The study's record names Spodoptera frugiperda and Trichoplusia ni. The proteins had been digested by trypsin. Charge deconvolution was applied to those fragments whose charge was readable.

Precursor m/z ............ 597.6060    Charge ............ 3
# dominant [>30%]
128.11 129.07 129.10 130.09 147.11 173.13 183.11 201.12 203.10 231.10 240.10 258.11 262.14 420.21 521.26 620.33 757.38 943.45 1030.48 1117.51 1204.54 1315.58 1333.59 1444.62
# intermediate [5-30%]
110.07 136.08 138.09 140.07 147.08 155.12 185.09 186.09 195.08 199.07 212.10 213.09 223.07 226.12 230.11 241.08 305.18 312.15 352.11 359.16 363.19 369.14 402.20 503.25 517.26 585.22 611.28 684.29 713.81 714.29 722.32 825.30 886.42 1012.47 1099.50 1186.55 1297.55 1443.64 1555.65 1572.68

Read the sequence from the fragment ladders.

From precursor m/z 597.6060 and charge 3+, the neutral mass comes to 1789.796 Da.

y ladder, starting at 19.018 for water plus a proton, read from the C-terminus:
y1 147.11: +128.09 = K
y2 262.14: +115.03 = D
y3 363.19: +101.05 = T
y4 420.21: +57.02 = G
y5 521.26: +101.05 = T
y6 620.33: +99.07 = V
y7 757.38: +137.05 = H
y8 886.42: +129.04 = E
y9 943.45: +57.03 = G
y10 1030.48: +87.03 = S
y11 1117.51: +87.03 = S
y12 1204.54: +87.03 = S
y13 1333.59: +129.05 = E
Last y ion to whole peptide (MH+): 457.21 = an unresolved gap

Reading, N- to C-terminus: [gap 457.21]ESSSGEHVTGTDK (unresolved stretches are given as masses).

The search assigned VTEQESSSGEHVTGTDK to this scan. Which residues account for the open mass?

457.21: VTEQ, 457.217 by calculation
The whole peptide comes to 1789.797 Da, against 1789.796 measured.

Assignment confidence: high
Assignments:
m/z 147.11: y1 +K
m/z 262.14: y2 +D
m/z 363.19: y3 +T
m/z 420.21: y4 +G
m/z 521.26: y5 +T
m/z 620.33: y6 +V
m/z 757.38: y7 +H
m/z 886.42: y8 +E
m/z 943.45: y9 +G
m/z 1030.48: y10 +S
m/z 1117.51: y11 +S
m/z 1204.54: y12 +S
m/z 1333.59: y13 +E
m/z 201.12: b2 +VT
m/z 129.10: y1-H2O
m/z 130.09: y1-NH3
m/z 402.20: y4-H2O
m/z 503.25: y5-H2O
m/z 1012.47: y10-H2O
m/z 1099.50: y11-H2O
m/z 1315.58: y13-H2O
m/z 1443.64: y14-H2O
m/z 1444.62: y14-NH3
m/z 722.32: y14-H2O++
m/z 1572.68: y15-H2O
m/z 183.11: b2-H2O
m/z 312.15: b3-H2O
m/z 173.13: a2
m/z 203.10: TE-CO internal
m/z 213.09: TE-H2O internal
m/z 230.11: EQ-CO internal
m/z 231.10: TE internal
m/z 240.10: EQ-H2O internal
m/z 258.11: EQ internal
m/z 359.16: TEQ internal
m/z 110.07: H immonium